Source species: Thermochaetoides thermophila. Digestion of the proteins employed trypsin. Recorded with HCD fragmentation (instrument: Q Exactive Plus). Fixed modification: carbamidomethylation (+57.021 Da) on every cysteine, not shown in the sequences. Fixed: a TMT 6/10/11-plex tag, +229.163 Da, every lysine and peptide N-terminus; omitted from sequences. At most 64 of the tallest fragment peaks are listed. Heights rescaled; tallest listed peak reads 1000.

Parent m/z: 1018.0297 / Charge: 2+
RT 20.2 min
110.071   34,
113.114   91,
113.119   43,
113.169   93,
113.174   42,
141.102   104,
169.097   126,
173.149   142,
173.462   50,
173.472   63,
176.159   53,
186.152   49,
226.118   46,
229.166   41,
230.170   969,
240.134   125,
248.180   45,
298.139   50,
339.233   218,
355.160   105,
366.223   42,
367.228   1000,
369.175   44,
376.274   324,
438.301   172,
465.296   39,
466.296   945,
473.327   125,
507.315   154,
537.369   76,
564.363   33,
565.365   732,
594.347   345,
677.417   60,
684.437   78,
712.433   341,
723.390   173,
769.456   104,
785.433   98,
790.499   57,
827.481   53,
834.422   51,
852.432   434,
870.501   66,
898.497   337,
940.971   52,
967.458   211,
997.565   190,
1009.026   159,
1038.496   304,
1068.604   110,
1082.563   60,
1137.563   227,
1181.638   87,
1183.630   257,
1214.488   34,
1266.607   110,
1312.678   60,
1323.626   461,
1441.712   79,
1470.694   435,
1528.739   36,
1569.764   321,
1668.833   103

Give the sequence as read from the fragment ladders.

The precursor at m/z 1018.0297, charge 2+, has a neutral mass of 2034.045 Da.

y ions: C-terminus first, starting mass water plus a proton (19.018):
y1 376.274: +357.256 = K(+229.16)
y2 507.315: +131.041 = M
y3 594.347: +87.032 = S
y4 723.390: +129.043 = E
y5 852.432: +129.042 = E
y6 967.458: +115.026 = D
y7 1038.496: +71.038 = A
y8 1137.563: +99.067 = V
y9 1266.607: +129.044 = E
y10 1323.626: +57.019 = G
y11 1470.694: +147.068 = F
y12 1569.764: +99.070 = V
y13 1668.833: +99.069 = V
What remains between the final y ion and the whole peptide (MH+)? 366.22 = H with the terminal +229.16

Reading from the N-terminal end, the b series starts at a proton (1.007):
b1 367.228: +366.221 = H with the terminal +229.16
b2 466.296: +99.068 = V
b3 565.365: +99.069 = V
b4 712.433: +147.068 = F
b5 769.456: +57.023 = G
b6 898.497: +129.041 = E
b7 997.565: +99.068 = V
b8 1068.604: +71.039 = A
b9 1183.630: +115.026 = D
b10 1312.678: +129.048 = E
b11 1441.712: +129.034 = E
b12 1528.739: +87.027 = S
From the last b ion to the whole peptide (MH+, less water): 488.30 = a gap, perhaps K(+229.16) + M

The peptide in the match is HVVFGEVADEESMK, at 2034.050 Da by calculation.

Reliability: almost certain, 99%
Peak identities: 110.07 immonium H | 230.17 tag ion | 339.23 a1 | 367.23 b1 | 376.27 y1 | 438.30 a2 | 466.30 b2 | 507.32 y2 | 537.37 a3 | 565.37 b3 | 594.35 y3 | 684.44 a4 | 712.43 b4 | 723.39 y4 | 769.46 b5 | 834.42 y5-H2O | 852.43 y5 | 870.50 a6 | 898.50 b6 | 967.46 y6 | 997.57 b7 | 1009.03 prec-H2O++ | 1038.50 y7 | 1068.60 b8 | 1137.56 y8 | 1183.63 b9 | 1266.61 y9 | 1312.68 b10 | 1323.63 y10 | 1441.71 b11 | 1470.69 y11 | 1528.74 b12 | 1569.76 y12 | 1668.83 y13